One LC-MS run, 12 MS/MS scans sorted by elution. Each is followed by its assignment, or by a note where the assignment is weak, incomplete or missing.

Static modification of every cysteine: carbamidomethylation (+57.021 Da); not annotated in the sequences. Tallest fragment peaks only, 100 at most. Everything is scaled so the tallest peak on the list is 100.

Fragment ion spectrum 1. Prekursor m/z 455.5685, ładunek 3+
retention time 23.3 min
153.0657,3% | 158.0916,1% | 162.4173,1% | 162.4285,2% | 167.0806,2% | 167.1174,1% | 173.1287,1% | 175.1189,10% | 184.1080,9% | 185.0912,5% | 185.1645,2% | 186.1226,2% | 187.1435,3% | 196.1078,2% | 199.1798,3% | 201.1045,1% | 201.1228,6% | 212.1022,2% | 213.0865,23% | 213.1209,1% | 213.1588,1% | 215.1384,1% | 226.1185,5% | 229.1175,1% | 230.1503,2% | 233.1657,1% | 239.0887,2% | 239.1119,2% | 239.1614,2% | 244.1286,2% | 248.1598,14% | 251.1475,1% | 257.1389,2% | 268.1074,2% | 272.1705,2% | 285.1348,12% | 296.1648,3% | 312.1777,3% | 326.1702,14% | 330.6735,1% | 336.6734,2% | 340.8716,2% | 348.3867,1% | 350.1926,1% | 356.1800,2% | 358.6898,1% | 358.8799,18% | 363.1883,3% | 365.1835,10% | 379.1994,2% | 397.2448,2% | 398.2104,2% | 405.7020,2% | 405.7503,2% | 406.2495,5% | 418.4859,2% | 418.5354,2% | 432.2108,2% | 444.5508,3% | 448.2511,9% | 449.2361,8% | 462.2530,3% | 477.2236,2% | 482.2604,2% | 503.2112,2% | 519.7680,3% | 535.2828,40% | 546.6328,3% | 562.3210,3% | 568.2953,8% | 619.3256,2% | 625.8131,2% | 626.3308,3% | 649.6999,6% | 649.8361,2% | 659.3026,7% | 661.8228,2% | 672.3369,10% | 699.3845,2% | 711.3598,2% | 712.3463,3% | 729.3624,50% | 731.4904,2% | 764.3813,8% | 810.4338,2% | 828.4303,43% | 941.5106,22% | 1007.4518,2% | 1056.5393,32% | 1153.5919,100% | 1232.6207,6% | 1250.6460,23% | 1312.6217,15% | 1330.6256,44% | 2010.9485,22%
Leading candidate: NPPDIVGHSSSVR (confidence 99%)
Mods: none; Mass error: -0.6 ppm; Cleavages seen: 10 of 12; Source protein: Myelin protein P0 isoform X1 (mpz, A0A6P6RNB8); Protein positions: 123-135
Peak labels: y1-17 (158.0916), y1 (175.1189), a2 (184.1080), int. PD-28 (185.0912), int. IV-28 (185.1645), int. DI-28 (201.1228), b2 (212.1022), int. PD (213.0865), int. IV (213.1588), int. DI (229.1175), int. PDI (326.1702), y6^2 (336.6734), y7-18^2 (356.1800), y7^2 (365.1835), y4 (448.2511), y9-18^2 (462.2530), int. PDIVG (482.2604), y10-18^2 (519.7680), y5 (535.2828), y11-18^2 (568.2953), y6 (672.3369), y7 (729.3624), y8 (828.4303), y9 (941.5106), y10 (1056.5393), y11 (1153.5919), y12 (1250.6460)

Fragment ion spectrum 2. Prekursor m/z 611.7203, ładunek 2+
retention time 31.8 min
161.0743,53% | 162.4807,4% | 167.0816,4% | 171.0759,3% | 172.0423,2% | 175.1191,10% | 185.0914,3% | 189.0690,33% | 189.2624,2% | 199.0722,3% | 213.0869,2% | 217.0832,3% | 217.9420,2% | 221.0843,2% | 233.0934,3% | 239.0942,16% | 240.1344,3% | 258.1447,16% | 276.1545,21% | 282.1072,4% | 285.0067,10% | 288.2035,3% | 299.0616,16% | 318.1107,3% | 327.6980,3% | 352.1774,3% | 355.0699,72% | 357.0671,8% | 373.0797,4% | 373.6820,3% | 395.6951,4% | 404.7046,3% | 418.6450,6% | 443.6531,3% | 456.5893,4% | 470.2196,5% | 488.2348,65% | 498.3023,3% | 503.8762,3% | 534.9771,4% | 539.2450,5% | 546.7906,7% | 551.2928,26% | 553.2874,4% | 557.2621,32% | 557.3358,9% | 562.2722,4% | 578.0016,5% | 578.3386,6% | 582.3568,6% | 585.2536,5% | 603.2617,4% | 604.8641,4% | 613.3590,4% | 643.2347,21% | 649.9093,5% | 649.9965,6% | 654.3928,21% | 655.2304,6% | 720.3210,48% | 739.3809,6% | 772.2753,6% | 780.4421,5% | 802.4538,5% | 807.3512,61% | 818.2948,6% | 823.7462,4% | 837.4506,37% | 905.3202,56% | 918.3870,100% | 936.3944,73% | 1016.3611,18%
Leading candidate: GMESYS(ph)PDEK (confidence 99%)
Mods: phosphorylation on S6; Mass error: -0.0 ppm; Cleavages seen: 6 of 9
Peak labels: a2 (161.0743), int. PD-28 (185.0914), b2 (189.0690), int. ES-18 (199.0722), int. PD (213.0869), int. ES (217.0832), y2-18 (258.1447), y2 (276.1545), b3 (318.1107), y4-18 (470.2196), y4 (488.2348), y5 (655.2304), y6-98 (720.3210), y7-98 (807.3512), y6 (818.2948), y7 (905.3202), y8-98 (936.3944), y8-18 (1016.3611)

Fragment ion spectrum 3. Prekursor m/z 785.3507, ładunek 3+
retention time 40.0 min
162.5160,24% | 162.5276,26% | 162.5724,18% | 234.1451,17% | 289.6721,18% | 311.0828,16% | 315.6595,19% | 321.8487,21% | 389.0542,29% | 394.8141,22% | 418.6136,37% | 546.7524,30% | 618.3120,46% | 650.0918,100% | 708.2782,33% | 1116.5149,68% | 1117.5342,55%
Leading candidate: KADTTTPTANDPLNESS(ph)PAESK (confidence 55%); anything else (confidence 45%)
Peak labels: y2 (234.1451), b6 (618.3120), b11 (1116.5149)

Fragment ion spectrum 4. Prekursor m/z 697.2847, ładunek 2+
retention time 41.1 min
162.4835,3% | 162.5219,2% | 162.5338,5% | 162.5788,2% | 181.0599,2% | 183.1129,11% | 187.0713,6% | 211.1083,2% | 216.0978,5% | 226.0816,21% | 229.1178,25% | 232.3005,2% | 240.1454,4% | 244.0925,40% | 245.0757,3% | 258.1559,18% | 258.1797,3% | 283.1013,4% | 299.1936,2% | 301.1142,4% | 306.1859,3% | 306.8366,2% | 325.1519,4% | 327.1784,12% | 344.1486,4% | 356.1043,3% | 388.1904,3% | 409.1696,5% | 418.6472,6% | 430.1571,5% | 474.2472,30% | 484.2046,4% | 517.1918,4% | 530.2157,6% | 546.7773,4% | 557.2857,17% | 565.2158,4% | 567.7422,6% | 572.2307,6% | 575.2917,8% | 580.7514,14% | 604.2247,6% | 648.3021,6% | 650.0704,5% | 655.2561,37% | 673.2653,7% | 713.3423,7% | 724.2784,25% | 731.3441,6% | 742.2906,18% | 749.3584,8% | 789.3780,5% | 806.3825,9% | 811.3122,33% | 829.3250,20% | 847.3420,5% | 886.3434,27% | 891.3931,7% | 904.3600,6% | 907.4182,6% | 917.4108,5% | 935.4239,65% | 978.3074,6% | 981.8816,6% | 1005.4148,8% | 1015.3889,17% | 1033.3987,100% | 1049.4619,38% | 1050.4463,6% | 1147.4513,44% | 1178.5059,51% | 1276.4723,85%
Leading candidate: RTS(ph)FTSSGENEV (confidence 90%); RT(ph)SFTSSGENEV (confidence 10%)
Mods: phosphorylation on S3; Mass error: -0.7 ppm; Cleavages seen: 8 of 11; Source protein: Actin-associated protein FAM107A (si:ch211-236d3.4, A0A6P6MP09); Protein positions: 185-196
Peak labels under the best match: int. GE (187.0713), int. EN-28 (216.0978), int. EN-18 (226.0816), y2-18 (229.1178), b2-18 (240.1454), int. EN (244.0925), b2 (258.1559), int. GEN (301.1142), b3-98 (327.1784), y3-17 (344.1486), int. GENE (430.1571), b4-98 (474.2472), y5-17 (530.2157), b10-18^2 (565.2158), b4 (572.2307), b5-98 (575.2917), prec-98^2 (648.3021), b5-18 (655.2561), b5 (673.2653), b6-18 (742.2906), b7-98 (749.3584), b8-98 (806.3825), b7-18 (829.3250), b7 (847.3420), b8-18 (886.3434), b8 (904.3600), b9-98 (935.4239), b9-18 (1015.3889), b9 (1033.3987), b10-98 (1049.4619), b10 (1147.4513), b11-98 (1178.5059), b11 (1276.4723)

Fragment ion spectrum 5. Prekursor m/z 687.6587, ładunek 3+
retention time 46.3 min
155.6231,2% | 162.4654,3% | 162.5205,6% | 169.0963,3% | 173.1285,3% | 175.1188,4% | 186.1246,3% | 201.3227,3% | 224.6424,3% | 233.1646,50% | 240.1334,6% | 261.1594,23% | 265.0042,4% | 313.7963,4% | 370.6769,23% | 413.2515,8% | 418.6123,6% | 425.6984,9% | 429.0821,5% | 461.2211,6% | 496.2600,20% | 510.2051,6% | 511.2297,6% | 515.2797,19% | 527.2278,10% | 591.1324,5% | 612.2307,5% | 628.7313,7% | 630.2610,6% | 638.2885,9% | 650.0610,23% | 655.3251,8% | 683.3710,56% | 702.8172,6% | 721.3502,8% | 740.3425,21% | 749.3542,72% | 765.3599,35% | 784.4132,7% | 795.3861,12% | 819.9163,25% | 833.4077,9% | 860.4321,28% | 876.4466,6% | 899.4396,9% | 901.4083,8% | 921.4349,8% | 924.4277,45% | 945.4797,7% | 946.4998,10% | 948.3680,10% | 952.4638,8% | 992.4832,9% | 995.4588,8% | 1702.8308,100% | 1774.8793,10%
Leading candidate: FILGKNPS(ph)EAPSPM(ox)PSHR (confidence 90%)
Mods: phosphorylation on S8 and oxidation on M14; Mass error: -0.4 ppm; Cleavages seen: 6 of 17
Peak labels: y1 (175.1188), a2 (233.1646), b2 (261.1594), y6^2 (370.6769), b4-18 (413.2515), y4 (496.2600), y13-98^2 (702.8172), y6 (740.3425), y15-98^2 (795.3861), y8-64 (860.4321), y8 (924.4277), y9 (995.4588), y16-98 (1702.8308)

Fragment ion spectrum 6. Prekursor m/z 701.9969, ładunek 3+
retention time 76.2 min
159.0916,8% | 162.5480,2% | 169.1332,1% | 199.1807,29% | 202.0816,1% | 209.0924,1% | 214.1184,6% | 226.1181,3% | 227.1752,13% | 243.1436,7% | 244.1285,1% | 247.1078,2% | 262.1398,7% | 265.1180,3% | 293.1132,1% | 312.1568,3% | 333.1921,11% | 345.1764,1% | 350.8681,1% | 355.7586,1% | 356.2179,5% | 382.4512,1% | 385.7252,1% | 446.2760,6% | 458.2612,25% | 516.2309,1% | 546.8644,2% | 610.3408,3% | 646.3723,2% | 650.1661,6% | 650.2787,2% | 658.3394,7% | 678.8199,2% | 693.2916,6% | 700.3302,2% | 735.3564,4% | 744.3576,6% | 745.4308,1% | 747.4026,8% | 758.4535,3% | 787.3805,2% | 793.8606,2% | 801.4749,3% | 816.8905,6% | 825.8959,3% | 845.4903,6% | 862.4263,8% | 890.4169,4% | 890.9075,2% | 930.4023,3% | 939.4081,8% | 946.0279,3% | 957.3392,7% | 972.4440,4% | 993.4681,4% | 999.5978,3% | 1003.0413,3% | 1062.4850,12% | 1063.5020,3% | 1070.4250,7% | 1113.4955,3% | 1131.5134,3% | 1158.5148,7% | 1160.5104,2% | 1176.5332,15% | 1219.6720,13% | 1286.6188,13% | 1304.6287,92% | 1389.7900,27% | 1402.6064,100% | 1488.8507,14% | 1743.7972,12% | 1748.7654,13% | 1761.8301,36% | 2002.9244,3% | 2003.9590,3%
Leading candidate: LLEYLDKTSS(ph)SEAEPVDK (confidence 30%); LLEYLDKTS(ph)SSEAEPVDK (confidence 25%); LLEYLDKTSSS(ph)EAEPVDK (confidence 25%); LLEYLDKT(ph)SSSEAEPVDK (confidence 10%)
Peak labels under the best match: a2 (199.1807), b2 (227.1752), y2-18 (244.1285), y2 (262.1398), int. PVD (312.1568), int. DKT (345.1764), b3 (356.2179), y4 (458.2612), y6 (658.3394), y14-98^2 (744.3576), y7 (787.3805), y15-98^2 (825.8959), y16-98^2 (890.4169), y16-18^2 (930.4023), y16^2 (939.4081), y11-98 (1131.5134), y15 (1748.7654)

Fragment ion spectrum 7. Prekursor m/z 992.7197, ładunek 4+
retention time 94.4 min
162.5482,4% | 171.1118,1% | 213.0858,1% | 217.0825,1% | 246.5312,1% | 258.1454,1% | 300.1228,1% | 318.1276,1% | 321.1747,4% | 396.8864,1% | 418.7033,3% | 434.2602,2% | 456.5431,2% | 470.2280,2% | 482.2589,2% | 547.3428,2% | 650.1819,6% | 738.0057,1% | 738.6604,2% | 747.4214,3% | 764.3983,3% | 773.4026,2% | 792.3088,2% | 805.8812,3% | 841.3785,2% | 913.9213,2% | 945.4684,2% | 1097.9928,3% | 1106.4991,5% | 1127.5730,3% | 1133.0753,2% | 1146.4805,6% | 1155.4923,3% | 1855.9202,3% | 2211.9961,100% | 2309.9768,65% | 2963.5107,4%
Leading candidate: AVSETLTESKPTSITLPSSDSQAS(ph)VEDDQHEALLSSK (confidence 90%)
Mods: phosphorylation on S24; Mass error: +0.7 ppm; Cleavages seen: 9 of 36
Peak labels: b2 (171.1118), int. SE (217.0825), b3 (258.1454), int. SET (318.1276), y3 (321.1747), y4 (434.2602), b5-18 (470.2280), y5 (547.3428), y7 (747.4214), b15-18^2 (764.3983), b15^2 (773.4026), y15-98^2 (805.8812), y21-98^2 (1106.4991), y10 (1127.5730), y21-18^2 (1146.4805), y21^2 (1155.4923), y21-98 (2211.9961), y21 (2309.9768)

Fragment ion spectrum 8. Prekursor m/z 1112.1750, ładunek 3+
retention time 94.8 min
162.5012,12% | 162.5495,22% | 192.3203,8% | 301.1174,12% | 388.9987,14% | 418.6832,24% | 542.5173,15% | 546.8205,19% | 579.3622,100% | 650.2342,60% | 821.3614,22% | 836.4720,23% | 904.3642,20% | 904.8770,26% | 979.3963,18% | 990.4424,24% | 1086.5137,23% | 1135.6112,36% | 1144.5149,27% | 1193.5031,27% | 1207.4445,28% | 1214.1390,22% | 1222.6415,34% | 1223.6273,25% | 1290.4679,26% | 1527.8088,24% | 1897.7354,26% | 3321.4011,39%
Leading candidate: IRHCS(ph)QSEETPSSEVFSASGELEQPPLPR (confidence 25%); IRHCSQS(ph)EETPSSEVFSASGELEQPPLPR (confidence 25%); IRHCSQSEET(ph)PSSEVFSASGELEQPPLPR (confidence 20%); IRHCSQSEETPS(ph)SEVFSASGELEQPPLPR (confidence 10%); anything else (confidence 20%)
Peak labels under the best match: y5 (579.3622), y7 (836.4720), b15^2 (904.3642), y10 (1135.6112), b21-98^2 (1144.5149), b21^2 (1193.5031), b9 (1207.4445), y11 (1222.6415), b10-18 (1290.4679), y14 (1527.8088)

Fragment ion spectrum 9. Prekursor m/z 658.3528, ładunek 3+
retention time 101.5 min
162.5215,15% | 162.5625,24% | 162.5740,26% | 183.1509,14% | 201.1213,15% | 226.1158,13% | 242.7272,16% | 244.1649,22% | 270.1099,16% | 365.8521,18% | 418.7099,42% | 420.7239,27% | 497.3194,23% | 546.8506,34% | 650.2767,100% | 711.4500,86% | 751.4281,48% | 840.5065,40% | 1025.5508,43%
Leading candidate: RINITLEGQVIS(ph)PVEPK (confidence 90%)
Mods: phosphorylation on S12; Mass error: -1.5 ppm; Cleavages seen: 4 of 16
Peak labels: y2 (244.1649), b4 (497.3194), b6 (711.4500), y7-98 (751.4281), b7 (840.5065)

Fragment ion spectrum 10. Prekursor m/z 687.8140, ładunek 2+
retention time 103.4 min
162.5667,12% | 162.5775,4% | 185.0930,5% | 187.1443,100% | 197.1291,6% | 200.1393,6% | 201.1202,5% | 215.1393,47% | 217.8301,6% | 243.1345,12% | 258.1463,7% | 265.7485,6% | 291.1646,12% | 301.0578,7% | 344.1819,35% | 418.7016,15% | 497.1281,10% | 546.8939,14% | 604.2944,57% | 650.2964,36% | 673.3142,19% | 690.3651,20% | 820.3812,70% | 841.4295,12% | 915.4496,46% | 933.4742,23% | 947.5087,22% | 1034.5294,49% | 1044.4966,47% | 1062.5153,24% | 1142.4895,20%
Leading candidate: TLELFS(ph)PTDSGK (confidence 99%)
Mods: phosphorylation on S6; Mass error: +1.4 ppm; Cleavages seen: 4 of 11; Source protein: Microtubule-associated protein 1B-like (LOC113065199, A0A6P6M7L2); Protein positions: 837-848
Peak labels: a2 (187.1443), b2-18 (197.1291), b2 (215.1393), int. LE (243.1345), y3 (291.1646), b3 (344.1819), y6 (604.2944), y7-98 (673.3142), y8-98 (820.3812), y9-98 (933.4742), y10-98 (1062.5153), y10-18 (1142.4895)

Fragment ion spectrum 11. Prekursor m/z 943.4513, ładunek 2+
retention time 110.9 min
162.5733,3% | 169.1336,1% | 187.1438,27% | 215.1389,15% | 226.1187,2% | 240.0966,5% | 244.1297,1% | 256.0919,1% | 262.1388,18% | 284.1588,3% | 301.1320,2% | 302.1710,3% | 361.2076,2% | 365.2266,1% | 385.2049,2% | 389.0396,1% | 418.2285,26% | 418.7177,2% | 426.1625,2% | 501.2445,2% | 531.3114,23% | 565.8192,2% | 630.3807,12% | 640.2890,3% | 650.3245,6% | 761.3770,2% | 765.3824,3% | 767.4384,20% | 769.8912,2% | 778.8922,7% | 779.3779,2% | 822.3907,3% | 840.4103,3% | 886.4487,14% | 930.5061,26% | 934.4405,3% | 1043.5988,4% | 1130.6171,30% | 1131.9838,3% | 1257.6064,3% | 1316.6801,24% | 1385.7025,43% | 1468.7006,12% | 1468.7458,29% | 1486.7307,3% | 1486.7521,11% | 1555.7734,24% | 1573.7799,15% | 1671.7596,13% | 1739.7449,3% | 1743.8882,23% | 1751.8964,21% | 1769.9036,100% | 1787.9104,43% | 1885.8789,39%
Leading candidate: TLSTS(ph)GESLYHVLGVDK (confidence 65%); TLST(ph)SGESLYHVLGVDK (confidence 30%)
Source protein: DnaJ homolog subfamily C member 5 (LOC113076448, A0A6P6N773); Protein positions: 9-25
Peak labels under the best match: a2 (187.1438), b2 (215.1389), y2-18 (244.1297), y2 (262.1388), b3-18 (284.1588), b3 (302.1710), y3 (361.2076), b4-18 (385.2049), y4 (418.2285), int. SLYH (501.2445), y5 (531.3114), y10^2 (565.8192), y6 (630.3807), y12-17^2 (650.3245), y7 (767.4384), y8 (930.5061), prec-18^2 (934.4405), y10 (1130.6171), b12-98 (1257.6064), y12 (1316.6801), y13-98 (1385.7025), y14-98 (1486.7521), y15-98 (1573.7799), y15 (1671.7596), prec (1885.8789)

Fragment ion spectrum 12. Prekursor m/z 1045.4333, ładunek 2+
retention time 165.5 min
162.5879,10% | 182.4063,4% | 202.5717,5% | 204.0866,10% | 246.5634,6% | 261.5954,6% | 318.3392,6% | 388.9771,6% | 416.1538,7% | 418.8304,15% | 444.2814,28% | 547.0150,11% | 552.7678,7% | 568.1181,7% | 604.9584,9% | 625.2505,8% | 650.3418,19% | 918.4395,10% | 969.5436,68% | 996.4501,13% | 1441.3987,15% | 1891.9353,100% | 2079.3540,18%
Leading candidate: unidentified

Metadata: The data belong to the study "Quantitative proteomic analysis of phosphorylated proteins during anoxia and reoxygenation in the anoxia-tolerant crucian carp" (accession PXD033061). The sample is from Carassius carassius. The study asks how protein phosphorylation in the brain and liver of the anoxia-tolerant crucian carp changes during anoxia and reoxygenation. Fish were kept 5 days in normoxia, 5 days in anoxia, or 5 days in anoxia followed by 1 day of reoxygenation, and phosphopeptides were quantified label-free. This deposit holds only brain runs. Brain tissue lysed, acetone-precipitated, reduced, alkylated and trypsin-digested; phosphopeptides enriched on TiO2; nano-LC C18 50 cm, 180 min gradient; Q Exactive data-dependent top-10 HCD, label-free quantitation. Sample conditions: material: brain; extract: phosphopeptides (TiO2 enrichment). enzyme=trypsin. Note that the instrument was Q Exactive.